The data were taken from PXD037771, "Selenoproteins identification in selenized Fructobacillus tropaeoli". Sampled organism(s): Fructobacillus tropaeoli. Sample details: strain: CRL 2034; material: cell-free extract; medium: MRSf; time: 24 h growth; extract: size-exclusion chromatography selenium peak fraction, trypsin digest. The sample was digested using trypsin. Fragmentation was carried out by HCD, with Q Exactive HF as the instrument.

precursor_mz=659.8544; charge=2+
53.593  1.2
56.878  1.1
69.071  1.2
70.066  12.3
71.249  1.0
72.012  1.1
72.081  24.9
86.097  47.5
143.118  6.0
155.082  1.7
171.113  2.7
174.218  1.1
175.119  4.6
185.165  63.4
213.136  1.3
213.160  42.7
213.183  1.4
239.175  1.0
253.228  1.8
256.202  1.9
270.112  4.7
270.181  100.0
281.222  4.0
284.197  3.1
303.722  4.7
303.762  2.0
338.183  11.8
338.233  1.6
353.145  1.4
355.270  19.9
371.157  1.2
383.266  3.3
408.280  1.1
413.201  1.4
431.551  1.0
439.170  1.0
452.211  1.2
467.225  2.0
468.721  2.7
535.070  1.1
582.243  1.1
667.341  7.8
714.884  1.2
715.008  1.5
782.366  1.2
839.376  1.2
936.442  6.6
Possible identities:
1. VIGLPGDTVEYR - 99%
Molecular formula: C59H95N15O19 | Share of listed intensity explained: 89% | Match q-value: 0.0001
Matched peaks: P immonium 70.066, V immonium 72.081, L/I immonium 86.097, int(IG-CO) 143.118, int(PG) 155.082, int(IG) 171.113, y1 175.119, a2 185.165, b2 213.160, b3 270.181, int(IGL) 284.197, y2 338.183, a4 355.270, int(PGDT) 371.157, b4 383.266, y3 467.225, y8(2+) 468.721, y5 667.341, y6 782.366, y8 936.442